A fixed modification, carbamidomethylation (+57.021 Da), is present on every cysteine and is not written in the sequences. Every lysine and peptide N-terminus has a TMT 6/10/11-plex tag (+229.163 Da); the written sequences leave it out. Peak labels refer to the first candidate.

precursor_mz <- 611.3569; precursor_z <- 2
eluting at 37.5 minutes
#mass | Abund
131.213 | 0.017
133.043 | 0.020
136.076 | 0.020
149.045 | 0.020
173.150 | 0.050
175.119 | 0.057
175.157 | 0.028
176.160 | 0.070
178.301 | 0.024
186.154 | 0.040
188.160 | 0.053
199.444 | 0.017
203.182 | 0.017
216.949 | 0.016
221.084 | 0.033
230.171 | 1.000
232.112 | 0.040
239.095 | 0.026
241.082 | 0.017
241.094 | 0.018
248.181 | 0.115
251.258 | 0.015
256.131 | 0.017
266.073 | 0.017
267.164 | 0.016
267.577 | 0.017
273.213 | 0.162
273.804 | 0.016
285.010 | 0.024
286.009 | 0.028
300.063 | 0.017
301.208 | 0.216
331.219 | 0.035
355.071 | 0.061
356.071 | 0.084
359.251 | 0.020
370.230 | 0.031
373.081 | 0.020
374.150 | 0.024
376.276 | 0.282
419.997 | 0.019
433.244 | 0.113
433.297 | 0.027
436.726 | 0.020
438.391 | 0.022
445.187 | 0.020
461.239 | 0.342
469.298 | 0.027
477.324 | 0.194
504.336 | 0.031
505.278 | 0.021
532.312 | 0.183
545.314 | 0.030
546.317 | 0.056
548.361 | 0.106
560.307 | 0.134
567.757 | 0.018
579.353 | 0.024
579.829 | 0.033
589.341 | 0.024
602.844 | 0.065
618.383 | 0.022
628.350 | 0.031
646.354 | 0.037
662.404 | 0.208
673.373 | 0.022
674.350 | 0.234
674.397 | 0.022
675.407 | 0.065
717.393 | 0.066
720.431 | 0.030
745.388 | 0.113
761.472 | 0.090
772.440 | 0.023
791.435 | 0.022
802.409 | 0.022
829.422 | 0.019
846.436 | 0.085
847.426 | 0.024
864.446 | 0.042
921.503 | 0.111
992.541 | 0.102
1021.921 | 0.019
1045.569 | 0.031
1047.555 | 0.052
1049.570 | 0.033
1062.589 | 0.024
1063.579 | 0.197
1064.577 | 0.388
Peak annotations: [(376.28, "y1+ +K"), (477.32, "y2+ +T"), (548.36, "y3+ +A"), (662.40, "y4+ +N"), (761.47, "y5+ +V"), (921.50, "y6+ +C"), (301.21, "b1+ +A"), (461.24, "b2+ +C"), (560.31, "b3+ +V"), (674.35, "b4+ +N"), (745.39, "b5+ +A"), (846.44, "b6+ +T"), (359.25, "y1-NH3+"), (273.21, "a1+"), (433.24, "a2+"), (532.31, "a3+"), (646.35, "a4+"), (717.39, "a5+"), (602.84, "precursor-NH3++"), (374.15, "CVN internal"), (445.19, "CVNA internal"), (133.04, "Imm-C(cam)"), (230.17, "intact tag")]
Call: ACVNATK (confident, 99%)
Elemental formula: C46[13C]8H94N12[15N]2O15S
Monoisotopic mass: 1220.6953 Da
Precursor error: +3.2 ppm
Matched intensity: 59%
Backbone bonds with an ion: 6 of 6
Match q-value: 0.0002
Source protein: DmX-like protein 2 (Dmxl2, Q8BPN8)
Residues: 566-572
Taxon: Mus musculus
Observed mass: 1220.699 Da
Specificity: one end was not made by the enzyme

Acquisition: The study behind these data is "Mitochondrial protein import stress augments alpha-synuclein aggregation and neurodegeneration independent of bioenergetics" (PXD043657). Sample source (organism): Mus musculus. Sample conditions: material: spinal cord, Triton X-100 insoluble fraction; extract: 0.5% Triton X-100 insoluble fraction. Digested with trypsin. Data were collected on Orbitrap Fusion Lumos.